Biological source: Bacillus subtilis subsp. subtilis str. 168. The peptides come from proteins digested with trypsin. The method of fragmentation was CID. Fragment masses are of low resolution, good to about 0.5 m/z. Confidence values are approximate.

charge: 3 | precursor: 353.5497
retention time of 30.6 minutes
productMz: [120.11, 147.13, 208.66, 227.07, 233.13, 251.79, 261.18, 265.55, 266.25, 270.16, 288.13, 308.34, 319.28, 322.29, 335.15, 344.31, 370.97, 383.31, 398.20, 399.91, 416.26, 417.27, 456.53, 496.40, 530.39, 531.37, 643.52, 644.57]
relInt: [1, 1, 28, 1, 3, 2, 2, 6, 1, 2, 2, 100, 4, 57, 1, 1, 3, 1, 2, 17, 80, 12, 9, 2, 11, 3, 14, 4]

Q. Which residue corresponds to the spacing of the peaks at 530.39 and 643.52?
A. That is a gap of 113.13, so it matches leucine or isoleucine (L/I) (residue mass 113.08).

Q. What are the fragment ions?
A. 319.28 -> y3 | 416.26 -> y4 | 208.66 -> y4++ | 399.91 -> y7++ | 456.53 -> y8++ | 261.18 -> b2 | 530.39 -> b4 | 643.52 -> b5 | 370.97 -> b6++ | 398.20 -> y4-H2O | 233.13 -> a2 | 531.37 -> b4 isotope | 644.57 -> b5 isotope

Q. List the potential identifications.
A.
#1 FIRILPGDK (very strong)

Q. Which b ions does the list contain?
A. b2, b4, b5 and b6.

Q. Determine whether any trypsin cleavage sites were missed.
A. The peptide has 1, after R3.

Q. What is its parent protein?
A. Translation initiation factor IF-1 (infA, P20458), residues 44 to 52.

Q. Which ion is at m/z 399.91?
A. m/z 399.91 is assigned as y7++, that is, the last 7 residues (RILPGDK), charge 2+.